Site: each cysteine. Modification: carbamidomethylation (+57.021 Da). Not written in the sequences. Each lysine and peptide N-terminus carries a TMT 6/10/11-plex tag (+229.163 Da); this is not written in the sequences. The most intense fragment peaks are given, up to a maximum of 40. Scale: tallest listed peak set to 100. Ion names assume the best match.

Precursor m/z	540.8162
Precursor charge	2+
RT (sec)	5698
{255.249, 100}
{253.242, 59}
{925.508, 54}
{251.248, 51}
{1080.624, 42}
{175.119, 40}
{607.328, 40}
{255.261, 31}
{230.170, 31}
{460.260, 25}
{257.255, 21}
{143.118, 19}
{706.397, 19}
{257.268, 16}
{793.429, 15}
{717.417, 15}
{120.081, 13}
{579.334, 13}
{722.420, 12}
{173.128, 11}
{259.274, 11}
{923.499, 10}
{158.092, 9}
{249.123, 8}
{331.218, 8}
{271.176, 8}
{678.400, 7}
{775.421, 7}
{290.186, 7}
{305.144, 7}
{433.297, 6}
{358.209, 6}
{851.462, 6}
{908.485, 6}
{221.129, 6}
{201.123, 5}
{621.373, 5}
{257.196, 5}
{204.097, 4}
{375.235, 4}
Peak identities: imm. F (120.081), y1-NH3 (158.092), y1 (175.119), cleaved tag (230.170), y2-NH3 (271.176), a1 (331.218), y3-NH3 (358.209), y3 (375.235), b2 (460.260), a3 (579.334), b3 (607.328), y5 (621.373), a4 (678.400), b4 (706.397), y6 (722.420), b5-H2O (775.421), b5 (793.429), parent (1080.624)
Potential peptides:
1. ETFVSLR (almost certain)
Elemental formula: C46[13C]4H82N11[15N]O14 | Theoretical neutral mass: 1079.6178 Da | Precursor error: +0.0 ppm

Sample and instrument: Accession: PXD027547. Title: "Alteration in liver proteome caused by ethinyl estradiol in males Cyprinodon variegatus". In terms of species, the sample is from Cyprinodon variegatus. Experimental condition: run type: fraction series; material: liver; sex: male; TMT mix: 5 ethinyl estradiol 100 ng/L pools and 5 solvent control (DMSO) pools; time: 7 days exposure. The digestion used trypsin. Mass spectrometer used: LTQ Orbitrap Elite.